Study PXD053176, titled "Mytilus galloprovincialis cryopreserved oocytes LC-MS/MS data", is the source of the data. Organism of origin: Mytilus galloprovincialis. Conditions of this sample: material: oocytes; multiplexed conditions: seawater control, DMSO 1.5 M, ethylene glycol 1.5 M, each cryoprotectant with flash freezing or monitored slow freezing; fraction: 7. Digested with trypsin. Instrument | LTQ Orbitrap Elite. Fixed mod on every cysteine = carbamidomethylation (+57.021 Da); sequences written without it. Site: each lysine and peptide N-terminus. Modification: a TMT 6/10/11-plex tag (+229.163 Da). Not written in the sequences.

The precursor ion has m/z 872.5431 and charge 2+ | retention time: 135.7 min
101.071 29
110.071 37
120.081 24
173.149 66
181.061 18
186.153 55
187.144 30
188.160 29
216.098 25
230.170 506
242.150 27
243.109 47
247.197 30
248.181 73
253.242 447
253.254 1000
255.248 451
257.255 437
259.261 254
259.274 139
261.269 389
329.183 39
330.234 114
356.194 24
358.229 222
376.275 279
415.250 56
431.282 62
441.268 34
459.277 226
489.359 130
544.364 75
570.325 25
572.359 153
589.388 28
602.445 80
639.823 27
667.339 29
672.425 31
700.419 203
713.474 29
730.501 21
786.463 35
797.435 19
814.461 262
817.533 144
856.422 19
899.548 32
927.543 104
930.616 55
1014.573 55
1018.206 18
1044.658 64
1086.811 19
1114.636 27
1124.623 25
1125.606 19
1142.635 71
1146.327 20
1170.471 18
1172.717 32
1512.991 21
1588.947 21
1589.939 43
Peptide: QTIQNISQLIK
Certainty: 99%
Chemical formula: C72[13C]8H140N18[15N]2O22; Calculated mass: 1743.0660 Da; Explained intensity: 45%; Bond coverage: 10 of 10; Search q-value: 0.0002; Protein match: carbamoyl-phosphate synthase (glutamine-hydrolyzing) (MGAL_10B013023, A0A8B6BPD6); Residues: 232-242; Taxon: Mytilus galloprovincialis
Peak assignments: 230.17: tag ion, 376.28: y1, 814.46: b5, 459.28: b2, 358.23: b1, 700.42: b4, 572.36: b3, 817.53: y5, 489.36: y2, 330.23: a1, 927.54: b6, 602.45: y3, 544.36: a3, 1142.64: b8, 1044.66: y7, 431.28: a2, 1014.57: b7, 930.62: y6, 329.18: internal ISQ, 786.46: a5, 441.27: b2-H2O, 899.55: a6, 1172.72: y8, 672.43: a4, 101.07: immonium Q, 713.47: y4-NH3, 1114.64: a8, 1124.62: b8-H2O, 356.19: internal IQN, 730.50: y4, 1125.61: b8-NH3, 797.44: b5-NH3